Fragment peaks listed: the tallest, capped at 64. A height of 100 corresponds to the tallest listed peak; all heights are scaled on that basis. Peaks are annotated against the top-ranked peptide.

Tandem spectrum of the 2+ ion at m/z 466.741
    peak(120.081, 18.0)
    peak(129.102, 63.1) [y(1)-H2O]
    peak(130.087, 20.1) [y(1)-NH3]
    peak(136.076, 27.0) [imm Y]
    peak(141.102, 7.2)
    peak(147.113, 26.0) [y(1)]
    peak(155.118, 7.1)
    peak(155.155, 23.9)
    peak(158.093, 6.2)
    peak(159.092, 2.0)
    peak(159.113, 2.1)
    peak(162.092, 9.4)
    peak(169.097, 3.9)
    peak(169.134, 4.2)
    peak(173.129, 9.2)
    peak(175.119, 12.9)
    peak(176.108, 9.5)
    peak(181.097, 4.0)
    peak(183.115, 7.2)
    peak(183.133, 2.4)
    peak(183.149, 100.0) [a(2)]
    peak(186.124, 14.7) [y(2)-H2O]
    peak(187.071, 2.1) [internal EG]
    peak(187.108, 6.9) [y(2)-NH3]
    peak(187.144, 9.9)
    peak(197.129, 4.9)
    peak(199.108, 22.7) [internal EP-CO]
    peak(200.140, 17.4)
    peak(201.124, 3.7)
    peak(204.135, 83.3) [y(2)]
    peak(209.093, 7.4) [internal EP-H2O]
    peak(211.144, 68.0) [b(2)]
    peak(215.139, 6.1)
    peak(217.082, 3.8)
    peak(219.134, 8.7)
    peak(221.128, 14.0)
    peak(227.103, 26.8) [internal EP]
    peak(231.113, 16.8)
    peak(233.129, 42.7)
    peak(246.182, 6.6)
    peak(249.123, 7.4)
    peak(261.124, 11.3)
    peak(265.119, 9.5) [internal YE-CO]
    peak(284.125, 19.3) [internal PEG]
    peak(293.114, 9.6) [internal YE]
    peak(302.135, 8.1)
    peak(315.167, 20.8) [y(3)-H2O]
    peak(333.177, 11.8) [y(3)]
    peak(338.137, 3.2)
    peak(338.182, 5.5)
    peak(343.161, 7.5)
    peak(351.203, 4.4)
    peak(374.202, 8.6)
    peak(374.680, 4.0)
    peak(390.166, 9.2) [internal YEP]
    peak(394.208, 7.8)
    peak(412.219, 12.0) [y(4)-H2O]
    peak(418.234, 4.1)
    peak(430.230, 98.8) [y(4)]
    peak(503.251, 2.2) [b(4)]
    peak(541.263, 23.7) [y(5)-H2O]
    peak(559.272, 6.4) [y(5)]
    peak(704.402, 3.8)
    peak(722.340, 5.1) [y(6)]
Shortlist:
#1 [+26.0157]-IAYEPEGK	0.90
Modified residues: an acetaldehyde adduct on the N-terminus
Monoisotopic mass: 931.4651 Da
Explained intensity: 67%
Backbone bonds with an ion: 6 of 7
Taxon: Treponema denticola
Measured neutral mass: 931.467 Da
Order not shown by the fragments: I1-A2

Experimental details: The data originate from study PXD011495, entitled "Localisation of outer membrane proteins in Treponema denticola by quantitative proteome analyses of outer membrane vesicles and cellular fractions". The sample under study is from Treponema denticola ATCC 35405. Sample conditions: strain: ATCC 35405. The digestion used trypsin. Spectra were recorded on Q Exactive using HCD fragmentation.